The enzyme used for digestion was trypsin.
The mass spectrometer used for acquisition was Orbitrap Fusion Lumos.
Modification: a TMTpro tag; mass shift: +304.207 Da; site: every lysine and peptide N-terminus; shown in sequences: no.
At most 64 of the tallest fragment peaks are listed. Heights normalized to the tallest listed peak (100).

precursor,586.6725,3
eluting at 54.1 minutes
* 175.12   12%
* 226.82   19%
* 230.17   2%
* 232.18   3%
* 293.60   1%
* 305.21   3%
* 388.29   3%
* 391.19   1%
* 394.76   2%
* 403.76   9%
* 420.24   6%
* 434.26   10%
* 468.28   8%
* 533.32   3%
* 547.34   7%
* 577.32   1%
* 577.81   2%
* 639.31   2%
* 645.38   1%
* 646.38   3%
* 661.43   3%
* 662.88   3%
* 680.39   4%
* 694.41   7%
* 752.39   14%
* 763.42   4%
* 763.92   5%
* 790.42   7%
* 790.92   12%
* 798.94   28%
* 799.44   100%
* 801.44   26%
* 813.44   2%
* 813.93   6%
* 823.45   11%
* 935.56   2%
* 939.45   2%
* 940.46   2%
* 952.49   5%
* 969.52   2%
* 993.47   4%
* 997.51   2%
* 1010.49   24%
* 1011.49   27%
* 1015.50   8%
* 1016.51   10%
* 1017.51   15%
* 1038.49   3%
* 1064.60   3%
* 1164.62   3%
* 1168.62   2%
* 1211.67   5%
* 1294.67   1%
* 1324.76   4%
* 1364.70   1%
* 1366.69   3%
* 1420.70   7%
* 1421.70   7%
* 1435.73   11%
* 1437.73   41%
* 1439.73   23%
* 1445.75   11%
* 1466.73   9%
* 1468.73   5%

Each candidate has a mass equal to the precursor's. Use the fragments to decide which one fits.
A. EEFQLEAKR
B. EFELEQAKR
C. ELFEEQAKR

C fits best. Series b and y, matched ions: 4 for A, 9 for B and 13 for C.

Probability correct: 0.99
Peak labels: 175.12: y1, 305.21: whole tag, 403.76: y4²⁺, 434.26: b1, 468.28: y5²⁺, 547.34: b2, 661.43: y3-NH3, 662.88: y8²⁺, 694.41: b3, 823.45: b4, 935.56: y5, 952.49: b5, 1064.60: y6, 1211.67: y7, 1324.76: y8